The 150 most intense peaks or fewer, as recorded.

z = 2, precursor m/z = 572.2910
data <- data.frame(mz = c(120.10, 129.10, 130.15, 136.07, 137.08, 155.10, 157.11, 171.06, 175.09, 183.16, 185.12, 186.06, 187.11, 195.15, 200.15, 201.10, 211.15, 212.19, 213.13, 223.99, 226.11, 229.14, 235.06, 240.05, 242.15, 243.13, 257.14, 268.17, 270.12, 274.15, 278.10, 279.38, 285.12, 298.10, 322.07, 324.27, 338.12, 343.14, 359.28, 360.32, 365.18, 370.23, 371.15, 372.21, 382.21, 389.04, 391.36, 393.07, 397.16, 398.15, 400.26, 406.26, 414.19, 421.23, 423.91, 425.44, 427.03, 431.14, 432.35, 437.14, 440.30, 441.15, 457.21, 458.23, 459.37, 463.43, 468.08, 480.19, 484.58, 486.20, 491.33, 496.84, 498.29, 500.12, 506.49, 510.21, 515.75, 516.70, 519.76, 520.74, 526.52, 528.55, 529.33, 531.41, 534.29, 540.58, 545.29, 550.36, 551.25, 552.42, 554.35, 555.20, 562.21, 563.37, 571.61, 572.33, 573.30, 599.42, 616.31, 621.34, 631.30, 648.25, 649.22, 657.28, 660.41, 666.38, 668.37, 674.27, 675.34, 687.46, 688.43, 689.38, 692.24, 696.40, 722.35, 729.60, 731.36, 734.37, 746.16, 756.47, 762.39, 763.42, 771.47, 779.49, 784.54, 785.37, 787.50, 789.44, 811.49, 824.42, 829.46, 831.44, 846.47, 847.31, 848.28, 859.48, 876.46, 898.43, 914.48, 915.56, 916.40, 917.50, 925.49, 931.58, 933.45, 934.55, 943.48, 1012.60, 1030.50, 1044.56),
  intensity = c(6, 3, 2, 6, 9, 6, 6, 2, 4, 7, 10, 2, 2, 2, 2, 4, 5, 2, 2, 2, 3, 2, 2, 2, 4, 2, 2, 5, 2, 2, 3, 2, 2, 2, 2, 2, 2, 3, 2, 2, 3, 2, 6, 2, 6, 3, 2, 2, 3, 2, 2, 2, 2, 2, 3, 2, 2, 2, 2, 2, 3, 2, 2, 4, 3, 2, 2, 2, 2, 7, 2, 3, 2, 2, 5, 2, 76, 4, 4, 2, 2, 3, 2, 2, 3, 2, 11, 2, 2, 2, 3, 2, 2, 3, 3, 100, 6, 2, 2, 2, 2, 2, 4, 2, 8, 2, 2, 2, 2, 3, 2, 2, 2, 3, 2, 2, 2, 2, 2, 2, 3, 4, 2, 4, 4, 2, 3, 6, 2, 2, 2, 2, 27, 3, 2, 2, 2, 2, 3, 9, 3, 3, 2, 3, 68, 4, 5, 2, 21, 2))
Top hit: LPSGEDYNLK[Label:13C(6)15N(2)]
Probability: 99%
PTMs: a heavy SILAC label on K10
Calculated mass: 1142.5699 Da
Explained intensity: 40%
Backbone bonds with an ion: 8 of 9
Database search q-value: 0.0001
Protein: Protein SGT1 homolog (SUGT1, Q9Y2Z0)
Species: Homo sapiens
Neutral mass: 1142.567 Da
Identified fragments:
155.10 y1
268.17 y2
382.21 y3
545.29 y4
660.41 y5
846.47 y7
933.45 y8
1030.50 y9
515.75 y9++
211.15 b2
298.10 b3
762.39 b7
876.46 b8
137.08 y1-H2O
915.56 y8-H2O
183.16 a2
270.12 a3
136.07 imm. Y
847.31 y7 M+1
934.55 y8 M+1

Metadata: Sample origin: Homo sapiens. Conditions of this sample: strain: HEK293 Flp-In T-REx; material: whole cell lysate; medium: SILAC DMEM high glucose with 10% dialyzed FBS; time: 72 h after siRNA transfection; silac mix: TRABD siRNA versus non-targeting siRNA. Digestion was done with trypsin. For these measurements the instrument was Orbitrap Ascend and fragmentation was done by HCD. Fragment m/z values are accurate only to about 0.5.